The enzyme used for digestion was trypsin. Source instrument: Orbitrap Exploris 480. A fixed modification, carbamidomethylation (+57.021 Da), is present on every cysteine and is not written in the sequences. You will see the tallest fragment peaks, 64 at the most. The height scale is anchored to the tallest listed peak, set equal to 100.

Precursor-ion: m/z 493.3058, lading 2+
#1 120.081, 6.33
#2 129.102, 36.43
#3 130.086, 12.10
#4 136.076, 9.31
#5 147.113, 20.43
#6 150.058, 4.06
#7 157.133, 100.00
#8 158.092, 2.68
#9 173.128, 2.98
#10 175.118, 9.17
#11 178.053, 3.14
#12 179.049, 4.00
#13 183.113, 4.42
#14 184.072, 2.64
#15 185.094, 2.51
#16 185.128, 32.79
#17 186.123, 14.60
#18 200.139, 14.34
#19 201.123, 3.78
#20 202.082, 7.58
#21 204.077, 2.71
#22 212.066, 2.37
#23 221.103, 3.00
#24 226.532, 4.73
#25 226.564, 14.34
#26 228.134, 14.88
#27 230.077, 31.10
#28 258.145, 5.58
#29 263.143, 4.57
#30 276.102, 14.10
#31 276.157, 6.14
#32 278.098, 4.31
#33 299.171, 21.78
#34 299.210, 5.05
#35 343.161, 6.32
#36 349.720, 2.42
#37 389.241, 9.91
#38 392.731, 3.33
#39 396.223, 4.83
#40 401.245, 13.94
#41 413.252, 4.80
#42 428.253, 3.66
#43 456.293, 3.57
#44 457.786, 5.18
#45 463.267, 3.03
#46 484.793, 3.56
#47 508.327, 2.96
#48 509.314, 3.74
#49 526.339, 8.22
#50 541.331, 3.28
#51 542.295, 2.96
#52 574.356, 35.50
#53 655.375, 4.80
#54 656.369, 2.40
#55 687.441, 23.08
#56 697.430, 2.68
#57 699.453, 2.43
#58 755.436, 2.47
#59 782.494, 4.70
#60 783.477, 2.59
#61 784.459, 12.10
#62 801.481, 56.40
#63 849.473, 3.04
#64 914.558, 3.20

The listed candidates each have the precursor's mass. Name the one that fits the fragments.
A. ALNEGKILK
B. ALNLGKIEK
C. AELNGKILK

B

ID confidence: secure, 99%
Interpreted peaks: 129.102: y1-H2O | 130.086: y1-NH3 | 147.113: y1 | 157.133: a2 | 185.128: b2 | 186.123: int(GK) | 200.139: int(LN-CO) | 228.134: int(LN) | 258.145: y2-H2O | 276.157: y2 | 299.171: b3 | 299.210: int(LGK) | 389.241: y3 | 392.731: y7-NH3++ | 401.245: y7++ | 413.252: int(NLGK) | 428.253: int(GKIE) | 457.786: y8++ | 484.793: parent-NH3++ | 574.356: y5 | 687.441: y6 | 783.477: y7-H2O | 784.459: y7-NH3 | 801.481: y7 | 914.558: y8